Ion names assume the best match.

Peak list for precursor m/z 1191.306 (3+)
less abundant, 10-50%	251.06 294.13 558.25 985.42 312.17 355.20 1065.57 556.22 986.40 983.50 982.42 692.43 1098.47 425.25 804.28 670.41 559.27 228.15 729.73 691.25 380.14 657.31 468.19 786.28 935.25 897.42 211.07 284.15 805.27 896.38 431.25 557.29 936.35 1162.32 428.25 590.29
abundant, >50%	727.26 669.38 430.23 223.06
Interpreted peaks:
430.23 y4
558.25 y5 +K
657.31 y6 +V
985.42 y10
1098.47 y11 +I
727.26 y14++ +PWA
897.42 y18++
1162.32 y23++
251.06 b2 +SY
380.14 b3 +E
590.29 b5 +PL
691.25 b6 +T
804.28 b7 +L
935.25 b8 +M
786.28 b7-H2O
223.06 a2
431.25 y4 13C
559.27 y5 13C
986.40 y10 13C
Peptide call: SYEPLTLMISNGMQTLGVALPWAIGASLVKPGEK (confidence 0.90)
Modified residues: none
Matched intensity: 54%
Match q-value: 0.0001
From protein: Acetolactate synthase (alsS, Q04789)
Position in protein: 410-443
Protein's organism: Bacillus subtilis

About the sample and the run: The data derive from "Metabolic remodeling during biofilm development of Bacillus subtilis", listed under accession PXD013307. This sample is of Bacillus subtilis subsp. subtilis NCIB 3610 = ATCC 6051 = DSM 10 origin. Sample conditions: strain: NCIB 3610; material: pellicle biofilm cells; time: 28 h. Protease: trypsin. The spectra were recorded with HCD fragmentation. Fragments were measured at unit resolution, so match them within 0.5 m/z.